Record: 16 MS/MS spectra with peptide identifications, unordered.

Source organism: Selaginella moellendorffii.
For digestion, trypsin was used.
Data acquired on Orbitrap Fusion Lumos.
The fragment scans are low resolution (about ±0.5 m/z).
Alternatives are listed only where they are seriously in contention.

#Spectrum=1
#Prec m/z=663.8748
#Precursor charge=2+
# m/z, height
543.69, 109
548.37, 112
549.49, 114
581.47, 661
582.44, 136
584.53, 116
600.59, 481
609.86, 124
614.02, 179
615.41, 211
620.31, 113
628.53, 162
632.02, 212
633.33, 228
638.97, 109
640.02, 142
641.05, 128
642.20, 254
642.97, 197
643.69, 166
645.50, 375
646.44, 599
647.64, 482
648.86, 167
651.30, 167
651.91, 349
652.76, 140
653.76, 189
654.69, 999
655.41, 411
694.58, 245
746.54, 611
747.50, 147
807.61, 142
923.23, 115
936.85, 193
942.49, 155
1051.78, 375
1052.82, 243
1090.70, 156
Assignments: {"y5": 581.47, "y5 M+1": 582.44, "b5-H2O": 615.41, "b5": 633.33, "parent-H2O++": 654.69, "y6": 694.58, "b6": 746.54, "b6 M+1": 747.50, "y7": 807.61, "y8": 936.85, "b8": 942.49, "y9": 1051.78, "y9 M+1": 1052.82}
ID: FKDEIIPVHTK - very high
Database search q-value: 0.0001
Residues whose order the peaks leave open: F1-K2, P7-V8, H9-K11

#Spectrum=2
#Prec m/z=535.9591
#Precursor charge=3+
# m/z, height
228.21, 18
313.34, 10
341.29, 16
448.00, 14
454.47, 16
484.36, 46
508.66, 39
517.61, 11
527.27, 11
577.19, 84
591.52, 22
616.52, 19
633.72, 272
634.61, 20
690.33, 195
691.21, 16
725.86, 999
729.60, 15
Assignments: {"y12+++": 484.36, "b9++": 508.66, "y9++": 577.19, "y5": 591.52, "y10++": 633.72, "y11++": 690.33, "y12++": 725.86}
ID: GVAILEEFRPAFEK - high
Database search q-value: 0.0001
Residues whose order the peaks leave open: G1-V2, E6-R9, P10-K14

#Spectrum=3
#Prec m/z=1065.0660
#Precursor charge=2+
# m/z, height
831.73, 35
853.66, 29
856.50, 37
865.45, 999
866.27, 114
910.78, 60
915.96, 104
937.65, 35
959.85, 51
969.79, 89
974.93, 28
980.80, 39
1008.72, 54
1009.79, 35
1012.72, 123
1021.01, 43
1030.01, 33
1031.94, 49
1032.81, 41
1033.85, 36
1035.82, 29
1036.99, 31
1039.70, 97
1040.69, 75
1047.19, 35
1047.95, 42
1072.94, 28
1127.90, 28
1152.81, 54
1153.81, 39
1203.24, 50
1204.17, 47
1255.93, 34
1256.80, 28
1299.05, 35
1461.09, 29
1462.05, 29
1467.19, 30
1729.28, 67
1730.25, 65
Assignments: {"y9": 831.73, "y17++": 865.45, "y18++": 915.96, "y10": 959.85, "b10-H2O": 1039.70, "b10-H2O M+1": 1040.69, "y11": 1072.94, "b11-H2O": 1152.81, "b11-H2O M+1": 1153.81, "b12": 1299.05, "y14-NH3": 1461.09, "y14-NH3 M+1": 1462.05, "y17": 1729.28, "y17 M+1": 1730.25}
ID: DLATPPGEYILQTAAGSVLGR - high
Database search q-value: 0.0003
Residues whose order the peaks leave open: D1-A3, P5-I10, T13-R21

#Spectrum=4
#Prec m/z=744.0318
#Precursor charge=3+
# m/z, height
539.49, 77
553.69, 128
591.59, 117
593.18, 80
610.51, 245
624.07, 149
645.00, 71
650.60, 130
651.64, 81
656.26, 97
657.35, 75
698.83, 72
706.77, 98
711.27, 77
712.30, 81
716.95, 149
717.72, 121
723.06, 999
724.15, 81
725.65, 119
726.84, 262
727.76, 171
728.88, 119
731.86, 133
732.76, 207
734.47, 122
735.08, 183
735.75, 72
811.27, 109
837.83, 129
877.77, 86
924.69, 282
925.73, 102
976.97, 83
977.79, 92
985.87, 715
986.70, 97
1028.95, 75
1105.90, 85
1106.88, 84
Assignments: {"y4": 539.49, "y5": 610.51, "b11-H2O++": 645.00, "b14++": 811.27, "y15++": 877.77, "y8": 924.69, "y8 M+1": 925.73, "y17++": 985.87, "b18++": 1028.95}
ID: LM(+15.99)SEEDKEQTVSNIANHIR - very high
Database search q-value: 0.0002
Residues whose order the peaks leave open: L1-M2, S3-E4, E5-V11, S12-I14, N16-I18

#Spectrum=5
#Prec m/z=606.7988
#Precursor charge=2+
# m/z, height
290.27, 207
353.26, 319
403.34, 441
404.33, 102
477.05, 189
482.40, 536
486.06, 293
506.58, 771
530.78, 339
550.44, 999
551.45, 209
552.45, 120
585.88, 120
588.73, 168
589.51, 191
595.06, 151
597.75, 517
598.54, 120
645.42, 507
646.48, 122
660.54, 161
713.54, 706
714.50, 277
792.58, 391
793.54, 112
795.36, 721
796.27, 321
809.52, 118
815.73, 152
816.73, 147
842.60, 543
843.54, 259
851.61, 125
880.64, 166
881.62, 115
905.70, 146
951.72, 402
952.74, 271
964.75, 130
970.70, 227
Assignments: {"y2": 290.27, "b3-H2O": 353.26, "y3": 403.34, "y3 M+1": 404.33, "y7-H2O++": 477.05, "b4-H2O": 482.40, "y7++": 486.06, "y4": 550.44, "y4 M+1": 551.45, "parent-H2O++": 597.75, "b5-H2O": 645.42, "b5-H2O M+1": 646.48, "y5": 713.54, "y5 M+1": 714.50, "y6": 842.60, "y6 M+1": 843.54, "y7": 970.70}
ID: ELQEYFLDR - very high
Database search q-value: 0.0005
Residues whose order the peaks leave open: E1-L2, D8-R9

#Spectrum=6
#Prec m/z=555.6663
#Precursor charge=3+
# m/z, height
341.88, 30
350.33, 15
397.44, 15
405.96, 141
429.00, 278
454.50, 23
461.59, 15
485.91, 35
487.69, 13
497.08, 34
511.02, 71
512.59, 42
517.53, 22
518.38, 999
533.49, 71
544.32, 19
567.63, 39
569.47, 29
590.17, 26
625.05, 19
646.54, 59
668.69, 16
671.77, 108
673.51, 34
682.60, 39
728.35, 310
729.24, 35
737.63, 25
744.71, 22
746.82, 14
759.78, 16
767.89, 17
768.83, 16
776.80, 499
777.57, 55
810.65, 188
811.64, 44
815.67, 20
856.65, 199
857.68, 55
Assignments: {"b9++": 518.38, "y10++": 533.49, "y12++": 671.77, "y13++": 728.35, "b6": 737.63, "y14++": 776.80}
ID: IPLYLHIANLAGNKK - very high
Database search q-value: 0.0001
Residues whose order the peaks leave open: Y4-L5, I7-N9, L10-K15

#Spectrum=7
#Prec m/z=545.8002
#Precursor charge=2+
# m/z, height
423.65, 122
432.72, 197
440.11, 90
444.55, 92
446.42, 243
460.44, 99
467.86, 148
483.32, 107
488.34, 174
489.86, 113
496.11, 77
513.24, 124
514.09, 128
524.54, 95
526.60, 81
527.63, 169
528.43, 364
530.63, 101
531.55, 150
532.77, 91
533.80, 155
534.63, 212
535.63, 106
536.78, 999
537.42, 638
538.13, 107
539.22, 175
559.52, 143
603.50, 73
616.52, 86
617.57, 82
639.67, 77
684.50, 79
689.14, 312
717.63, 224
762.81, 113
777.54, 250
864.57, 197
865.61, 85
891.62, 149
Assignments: {"y8++": 432.72, "b5-H2O or y5-NH3": 528.43, "parent-H2O++": 536.78, "y6": 616.52, "y8": 864.57, "y8 M+1": 865.61}
ID: LLM(+15.99)TATTAPR - high
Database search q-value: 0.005
Residues whose order the peaks leave open: M3-T4, A5-R10

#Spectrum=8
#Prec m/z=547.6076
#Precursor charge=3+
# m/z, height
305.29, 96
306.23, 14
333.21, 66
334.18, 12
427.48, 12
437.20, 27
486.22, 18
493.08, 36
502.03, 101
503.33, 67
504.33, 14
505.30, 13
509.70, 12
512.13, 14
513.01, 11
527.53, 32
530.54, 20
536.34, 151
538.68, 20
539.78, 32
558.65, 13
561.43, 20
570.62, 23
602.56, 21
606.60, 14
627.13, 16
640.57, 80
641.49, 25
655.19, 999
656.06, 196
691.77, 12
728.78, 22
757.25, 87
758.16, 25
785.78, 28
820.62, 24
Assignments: {"a4": 305.29, "b4": 333.21, "y4-H2O": 503.33, "y4-H2O M+1": 504.33, "y9-H2O++": 539.78, "y11++": 655.19, "y6 or y13++": 757.25}
ID: AGGFPDPEIVHYNPK - high
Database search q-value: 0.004
Residues whose order the peaks leave open: A1-F4, P5-K15

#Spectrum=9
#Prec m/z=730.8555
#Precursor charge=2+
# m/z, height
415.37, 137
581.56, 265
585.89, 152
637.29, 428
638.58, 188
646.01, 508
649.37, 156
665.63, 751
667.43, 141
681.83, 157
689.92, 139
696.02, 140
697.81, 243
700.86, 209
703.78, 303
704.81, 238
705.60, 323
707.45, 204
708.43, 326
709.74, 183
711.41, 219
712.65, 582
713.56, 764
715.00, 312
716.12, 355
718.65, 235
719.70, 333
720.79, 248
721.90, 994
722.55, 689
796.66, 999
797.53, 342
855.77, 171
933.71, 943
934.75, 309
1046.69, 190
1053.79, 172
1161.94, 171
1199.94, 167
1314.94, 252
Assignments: {"b4": 415.37, "y10++": 581.56, "y5": 638.58, "y11++": 646.01, "b6": 665.63, "parent-H2O++": 721.90, "y7": 796.66, "y7 M+1": 797.53, "y8": 933.71, "y8 M+1": 934.75, "y9": 1046.69, "b10-H2O": 1053.79, "y10": 1161.94, "b11": 1199.94, "b12": 1314.94}
ID: AVEDLHGTTFQDK - very high
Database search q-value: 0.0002
Residues whose order the peaks leave open: A1-V2, G7-T8, T9-Q11

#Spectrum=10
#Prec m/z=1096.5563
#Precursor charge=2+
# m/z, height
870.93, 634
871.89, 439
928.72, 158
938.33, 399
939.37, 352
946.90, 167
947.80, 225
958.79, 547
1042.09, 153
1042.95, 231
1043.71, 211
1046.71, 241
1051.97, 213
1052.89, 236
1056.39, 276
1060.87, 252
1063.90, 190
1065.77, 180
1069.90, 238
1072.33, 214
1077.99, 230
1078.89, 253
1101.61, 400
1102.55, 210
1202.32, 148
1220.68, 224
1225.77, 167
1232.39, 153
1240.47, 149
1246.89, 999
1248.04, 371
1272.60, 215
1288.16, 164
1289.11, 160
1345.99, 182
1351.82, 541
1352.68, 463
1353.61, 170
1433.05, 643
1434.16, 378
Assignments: {"b9-H2O": 928.72, "b9": 946.90, "y9": 947.80, "y19++": 958.79, "y10": 1060.87, "y12": 1246.89, "y12 M+1": 1248.04, "y13": 1345.99, "y14": 1433.05, "y14 M+1": 1434.16}
ID: EFPDATVSVGELDLSSLASVR - high
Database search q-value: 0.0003
Residues whose order the peaks leave open: E1-F2, P3-V7, G10-E11, D13-R21

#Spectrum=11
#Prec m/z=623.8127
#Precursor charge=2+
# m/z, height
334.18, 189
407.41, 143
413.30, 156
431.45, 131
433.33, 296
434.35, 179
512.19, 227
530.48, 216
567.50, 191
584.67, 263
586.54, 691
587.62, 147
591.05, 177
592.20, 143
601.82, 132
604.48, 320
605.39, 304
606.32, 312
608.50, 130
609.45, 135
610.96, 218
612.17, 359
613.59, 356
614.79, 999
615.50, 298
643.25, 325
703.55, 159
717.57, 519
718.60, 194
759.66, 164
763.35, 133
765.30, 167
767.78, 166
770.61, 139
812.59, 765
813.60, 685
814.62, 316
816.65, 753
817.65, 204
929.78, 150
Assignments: {"b4-H2O": 413.30, "b4": 431.45, "b5": 530.48, "y6": 604.48, "parent-H2O++": 614.79, "y7": 717.57, "y7 M+1": 718.60, "y8": 816.65, "y8 M+1": 817.65, "y9": 929.78}
ID: DDSIVLDGLGDK - high
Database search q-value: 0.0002
Residues whose order the peaks leave open: D1-S3, D7-K12

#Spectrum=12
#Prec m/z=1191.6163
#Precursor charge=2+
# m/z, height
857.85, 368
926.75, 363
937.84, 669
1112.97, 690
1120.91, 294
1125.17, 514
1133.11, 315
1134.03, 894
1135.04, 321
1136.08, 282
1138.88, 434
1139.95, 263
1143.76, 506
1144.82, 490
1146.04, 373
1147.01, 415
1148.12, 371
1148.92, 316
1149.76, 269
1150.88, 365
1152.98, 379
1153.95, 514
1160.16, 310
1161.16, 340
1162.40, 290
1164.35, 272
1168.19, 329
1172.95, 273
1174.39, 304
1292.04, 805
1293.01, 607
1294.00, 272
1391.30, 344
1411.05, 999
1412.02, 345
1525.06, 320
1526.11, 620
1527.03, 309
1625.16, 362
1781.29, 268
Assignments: {"b10": 857.85, "y8": 926.75, "y13": 1411.05, "y13 M+1": 1412.02, "y14": 1526.11, "y14 M+1": 1527.03, "y15": 1625.16, "y17": 1781.29}
ID: DASSGAIGVVDPSTAQPVIEALER - high
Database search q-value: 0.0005
Residues whose order the peaks leave open: D1-I7, G8-V9, P12-Q16, P17-R24

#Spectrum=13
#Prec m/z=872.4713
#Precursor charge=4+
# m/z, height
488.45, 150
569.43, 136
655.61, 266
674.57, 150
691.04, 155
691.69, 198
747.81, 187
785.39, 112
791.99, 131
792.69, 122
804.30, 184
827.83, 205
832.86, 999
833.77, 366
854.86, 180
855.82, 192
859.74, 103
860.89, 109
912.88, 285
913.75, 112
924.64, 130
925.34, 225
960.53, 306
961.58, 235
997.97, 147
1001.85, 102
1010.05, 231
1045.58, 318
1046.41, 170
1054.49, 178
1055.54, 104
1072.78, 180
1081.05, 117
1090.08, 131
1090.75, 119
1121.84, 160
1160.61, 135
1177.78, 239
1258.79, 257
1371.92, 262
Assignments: {"y13++ or b12-H2O++": 655.61, "y17++": 832.86, "b18++": 912.88, "y19++": 924.64, "y20++": 960.53, "b20++": 997.97, "y21++": 1010.05, "y22++": 1045.58, "b21++": 1054.49, "b22++": 1090.08}
ID: SHLVFNDDIQGTAAVALAGLLASLPLTGGTLADHK - high
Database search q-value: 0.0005
Residues whose order the peaks leave open: S1-A13, L17-A18, G19-L20, S23-K35

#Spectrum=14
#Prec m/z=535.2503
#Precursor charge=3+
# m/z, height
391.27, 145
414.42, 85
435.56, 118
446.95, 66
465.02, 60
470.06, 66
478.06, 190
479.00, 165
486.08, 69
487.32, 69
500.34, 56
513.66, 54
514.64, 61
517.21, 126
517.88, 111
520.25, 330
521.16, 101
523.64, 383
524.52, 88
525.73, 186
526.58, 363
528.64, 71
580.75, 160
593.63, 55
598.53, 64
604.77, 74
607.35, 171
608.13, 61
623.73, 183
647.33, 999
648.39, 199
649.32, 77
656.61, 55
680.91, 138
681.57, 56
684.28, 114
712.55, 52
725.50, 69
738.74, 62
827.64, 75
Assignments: {"y3": 391.27, "b8++": 414.42, "y7++": 446.95, "y4": 520.25, "y4 M+1": 521.16, "b11++ or b6-H2O": 607.35, "b7": 712.55, "b8": 827.64}
ID: VFHLAGSDEQESER - high
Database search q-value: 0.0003
Residues whose order the peaks leave open: V1-S7, E9-Q10, S12-R14

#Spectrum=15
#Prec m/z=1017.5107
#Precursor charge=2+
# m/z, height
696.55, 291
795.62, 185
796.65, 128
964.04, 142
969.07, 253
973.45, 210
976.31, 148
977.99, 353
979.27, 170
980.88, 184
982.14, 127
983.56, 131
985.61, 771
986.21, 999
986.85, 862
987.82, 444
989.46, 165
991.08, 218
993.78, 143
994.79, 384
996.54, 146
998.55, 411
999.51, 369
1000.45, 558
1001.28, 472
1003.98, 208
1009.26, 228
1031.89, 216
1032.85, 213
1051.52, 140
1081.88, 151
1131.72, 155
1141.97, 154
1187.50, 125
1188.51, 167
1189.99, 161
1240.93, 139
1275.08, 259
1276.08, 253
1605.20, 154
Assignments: {"y6": 696.55, "y7": 795.62, "b10-NH3": 986.85, "b10-NH3 M+1": 987.82, "b10": 1003.98, "y9": 1031.89, "y12": 1275.08, "y12 M+1": 1276.08}
ID: VM(+15.99)AITNNSGVHVVYDSVGR - high
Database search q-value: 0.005
Residues whose order the peaks leave open: V1-N7, S8-V10, H11-V12, Y14-R19

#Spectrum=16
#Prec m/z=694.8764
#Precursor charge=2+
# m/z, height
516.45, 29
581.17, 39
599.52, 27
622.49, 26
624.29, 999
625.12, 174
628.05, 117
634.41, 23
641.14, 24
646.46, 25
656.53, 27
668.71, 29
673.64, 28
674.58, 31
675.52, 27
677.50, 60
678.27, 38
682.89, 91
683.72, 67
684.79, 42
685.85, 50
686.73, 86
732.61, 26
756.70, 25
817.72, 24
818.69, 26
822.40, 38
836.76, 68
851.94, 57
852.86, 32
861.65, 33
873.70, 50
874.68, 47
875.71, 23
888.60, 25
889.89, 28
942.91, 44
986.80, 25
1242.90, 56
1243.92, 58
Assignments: {"b5": 516.45, "y11++": 624.29, "b8": 817.72, "y8": 873.70, "b9": 888.60, "y9": 986.80, "b12": 1242.90}
ID: AAPYLDDAAQLIK - high
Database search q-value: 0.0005
Residues whose order the peaks leave open: P3-Y4, D6-A8, Q10-I12